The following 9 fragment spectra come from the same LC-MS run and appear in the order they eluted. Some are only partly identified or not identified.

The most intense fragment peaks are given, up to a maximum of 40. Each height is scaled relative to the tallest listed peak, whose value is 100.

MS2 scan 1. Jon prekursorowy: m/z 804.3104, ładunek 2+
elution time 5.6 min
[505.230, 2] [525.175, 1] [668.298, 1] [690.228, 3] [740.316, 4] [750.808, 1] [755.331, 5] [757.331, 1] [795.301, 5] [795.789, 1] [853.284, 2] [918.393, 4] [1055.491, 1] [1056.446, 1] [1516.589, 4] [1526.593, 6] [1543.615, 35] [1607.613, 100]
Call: M[Oxidation]M[Oxidation]NGSHYSYSENR [probable]
Modified residues: oxidation on M1 and oxidation on M2; Theoretical neutral mass: 1606.6140 Da; Mass error: -4.8 ppm; Bond coverage: 4 of 12
Fragment assignments:
- 505.230: y4
- 668.298: y5
- 690.228: b6
- 755.331: y6
- 795.301: precursor-H2O^2
- 795.789: precursor-NH3^2
- 853.284: b7
- 918.393: y7
- 1607.613: precursor

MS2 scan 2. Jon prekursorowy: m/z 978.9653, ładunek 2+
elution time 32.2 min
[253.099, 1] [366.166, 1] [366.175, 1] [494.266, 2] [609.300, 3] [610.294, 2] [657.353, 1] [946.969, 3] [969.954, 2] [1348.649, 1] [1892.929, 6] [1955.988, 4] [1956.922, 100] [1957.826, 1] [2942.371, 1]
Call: DHIKDPSLEEM[Oxidation]TEAAVR [possible]
Fragment assignments:
- 366.175: b3
- 494.266: b4
- 609.300: b5
- 946.969: precursor-CH4SO^2
- 969.954: precursor-H2O^2
- 1348.649: y12
- 1956.922: precursor

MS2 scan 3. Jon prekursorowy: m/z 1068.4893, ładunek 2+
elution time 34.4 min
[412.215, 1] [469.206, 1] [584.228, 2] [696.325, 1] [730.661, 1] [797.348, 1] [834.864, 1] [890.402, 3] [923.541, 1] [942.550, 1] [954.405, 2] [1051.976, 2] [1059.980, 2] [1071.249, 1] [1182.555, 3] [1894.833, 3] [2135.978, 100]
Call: LQDPNQEEPETLEETAHR [possible]
Fragment assignments:
- 696.325: b6
- 890.402: y15^2
- 954.405: b8
- 1059.980: precursor-NH3^2
- 1182.555: y10
- 1894.833: y16

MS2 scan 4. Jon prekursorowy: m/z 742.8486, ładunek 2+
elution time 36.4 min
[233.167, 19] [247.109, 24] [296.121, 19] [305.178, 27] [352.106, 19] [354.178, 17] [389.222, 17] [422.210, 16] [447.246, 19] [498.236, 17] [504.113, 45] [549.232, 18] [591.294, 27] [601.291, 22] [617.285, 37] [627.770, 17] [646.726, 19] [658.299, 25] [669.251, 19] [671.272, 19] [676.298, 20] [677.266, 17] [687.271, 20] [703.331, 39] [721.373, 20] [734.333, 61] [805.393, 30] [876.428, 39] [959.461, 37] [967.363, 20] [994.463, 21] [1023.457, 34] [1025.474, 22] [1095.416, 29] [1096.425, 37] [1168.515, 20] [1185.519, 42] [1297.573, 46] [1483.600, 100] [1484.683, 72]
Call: VAQYM[Oxidation]ADVLEDSK [probable]
Modified residues: oxidation on M5; Theoretical neutral mass: 1483.6865 Da; Mass error: -2.6 ppm; Bond coverage: 4 of 12
Fragment assignments:
- 591.294: y5
- 734.333: precursor-NH3^2
- 805.393: y7
- 876.428: y8
- 1023.457: y9
- 1168.515: y10-H2O
- 1297.573: y11-NH3

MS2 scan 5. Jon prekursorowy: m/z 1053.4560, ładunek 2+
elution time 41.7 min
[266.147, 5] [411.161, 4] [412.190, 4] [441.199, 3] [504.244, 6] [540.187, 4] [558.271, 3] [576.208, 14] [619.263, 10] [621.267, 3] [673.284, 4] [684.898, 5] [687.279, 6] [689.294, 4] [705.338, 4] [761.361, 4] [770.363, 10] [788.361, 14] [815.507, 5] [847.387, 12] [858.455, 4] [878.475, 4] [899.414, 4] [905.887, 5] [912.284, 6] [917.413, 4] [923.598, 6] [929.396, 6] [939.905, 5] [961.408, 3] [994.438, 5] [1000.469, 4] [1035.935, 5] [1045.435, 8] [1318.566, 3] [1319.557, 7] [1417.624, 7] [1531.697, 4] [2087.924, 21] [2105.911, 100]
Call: TEEESLVENNDNIDEEAR [probable]
Modified residues: none; Theoretical neutral mass: 2104.9033 Da; Mass error: -2.8 ppm; Bond coverage: 7 of 17
Fragment assignments:
- 504.244: y4
- 576.208: b5
- 619.263: y5
- 689.294: b6
- 770.363: b7-H2O
- 788.361: b7
- 899.414: b8-H2O
- 917.413: b8
- 929.396: y16-H2O^2
- 961.408: y8
- 994.438: y17-NH3^2
- 1318.566: y11
- 1417.624: y12

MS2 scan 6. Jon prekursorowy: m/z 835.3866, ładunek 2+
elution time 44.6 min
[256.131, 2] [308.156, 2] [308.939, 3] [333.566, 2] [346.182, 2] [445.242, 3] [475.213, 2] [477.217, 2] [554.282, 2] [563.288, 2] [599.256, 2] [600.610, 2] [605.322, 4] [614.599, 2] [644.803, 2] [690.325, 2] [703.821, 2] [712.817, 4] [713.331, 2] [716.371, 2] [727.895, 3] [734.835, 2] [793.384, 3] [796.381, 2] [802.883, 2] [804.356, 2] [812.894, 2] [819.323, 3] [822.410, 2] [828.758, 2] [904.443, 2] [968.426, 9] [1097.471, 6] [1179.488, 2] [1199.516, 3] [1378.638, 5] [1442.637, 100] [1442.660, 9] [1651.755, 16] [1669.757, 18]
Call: QVPFTEM[Oxidation]SEESITR [probable]
Modified residues: oxidation on M7; Theoretical neutral mass: 1668.7665 Da; Mass error: -4.7 ppm; Bond coverage: 4 of 13
Fragment assignments:
- 308.156: b3-NH3
- 445.242: VPFT internal
- 605.322: y5
- 712.817: y12-H2O^2
- 716.371: y6-H2O
- 904.443: y8-CH4SO
- 968.426: y8
- 1097.471: y9
- 1442.637: y12

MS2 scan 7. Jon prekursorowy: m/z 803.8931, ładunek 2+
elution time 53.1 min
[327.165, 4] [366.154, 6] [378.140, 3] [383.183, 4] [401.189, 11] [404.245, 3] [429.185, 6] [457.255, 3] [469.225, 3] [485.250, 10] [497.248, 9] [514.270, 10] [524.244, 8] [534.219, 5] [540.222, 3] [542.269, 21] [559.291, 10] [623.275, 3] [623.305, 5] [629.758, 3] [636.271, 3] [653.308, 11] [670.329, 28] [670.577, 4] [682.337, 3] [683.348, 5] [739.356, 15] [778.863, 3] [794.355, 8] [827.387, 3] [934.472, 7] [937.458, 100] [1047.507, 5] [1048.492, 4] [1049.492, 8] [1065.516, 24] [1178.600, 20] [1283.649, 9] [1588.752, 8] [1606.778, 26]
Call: GQGWLQPTGYDTGVK [probable]
Modified residues: none; Theoretical neutral mass: 1605.7787 Da; Mass error: -4.4 ppm; Bond coverage: 6 of 14
Fragment assignments:
- 327.165: QPT internal
- 401.189: a4
- 404.245: y4
- 429.185: b4
- 485.250: QGWL internal
- 534.219: PTGYD internal
- 542.269: b5
- 670.329: b6
- 682.337: y6
- 739.356: y7
- 937.458: y9
- 1047.507: y10-H2O
- 1048.492: y10-NH3
- 1065.516: y10
- 1178.600: y11
- 1606.778: precursor

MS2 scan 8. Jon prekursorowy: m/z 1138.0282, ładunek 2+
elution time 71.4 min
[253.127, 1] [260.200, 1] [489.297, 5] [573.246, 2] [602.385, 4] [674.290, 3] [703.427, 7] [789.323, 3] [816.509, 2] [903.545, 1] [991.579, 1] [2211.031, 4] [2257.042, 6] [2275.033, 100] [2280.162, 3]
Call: SQIEDTDSM[Oxidation]DFSSITLTQIK [probable]
Modified residues: oxidation on M9; Theoretical neutral mass: 2274.0573 Da; Mass error: -6.8 ppm; Bond coverage: 9 of 19
Fragment assignments:
- 260.200: y2
- 489.297: y4
- 573.246: b5
- 602.385: y5
- 674.290: b6
- 703.427: y6
- 789.323: b7
- 816.509: y7
- 903.545: y8
- 2275.033: precursor

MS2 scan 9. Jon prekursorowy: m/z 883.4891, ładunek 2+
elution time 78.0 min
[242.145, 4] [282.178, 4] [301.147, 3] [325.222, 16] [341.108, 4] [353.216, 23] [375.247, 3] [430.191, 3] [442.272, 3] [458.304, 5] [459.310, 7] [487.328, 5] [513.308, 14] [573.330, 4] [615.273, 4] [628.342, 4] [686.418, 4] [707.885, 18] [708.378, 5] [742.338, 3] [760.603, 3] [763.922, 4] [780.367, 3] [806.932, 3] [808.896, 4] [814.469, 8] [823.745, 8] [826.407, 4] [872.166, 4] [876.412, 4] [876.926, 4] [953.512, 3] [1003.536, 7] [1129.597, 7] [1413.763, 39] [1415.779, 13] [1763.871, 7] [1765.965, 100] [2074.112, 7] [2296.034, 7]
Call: APALPGSSTGLQLDGLIR [probable]
Modified residues: none; Theoretical neutral mass: 1764.9734 Da; Mass error: -5.5 ppm; Bond coverage: 6 of 17
Fragment assignments:
- 282.178: PAL internal
- 325.222: a4
- 353.216: b4
- 430.191: PGSST internal
- 458.304: y4
- 573.330: y5
- 686.418: y6
- 763.922: y15^2
- 814.469: y7
- 1413.763: y14
- 1765.965: precursor

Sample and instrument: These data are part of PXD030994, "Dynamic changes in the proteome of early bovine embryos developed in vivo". The sample material stems from Bos taurus. Embryo pools lysed, reduced, alkylated and Trypsin/LysC digested with PreOmics iST kit; one embryo-equivalent (~300 ng) on Aurora C18 nanoLC column, 120 min gradient, timsTOF Pro DDA-PASEF; spectral counting quantification. Sample details: strain: Holstein (donor dams); material: pooled embryos; setting: developed in vivo; time: blastocyst. Protein digestion was performed with trypsin. Tandem mass spectra were obtained on timsTOF Pro.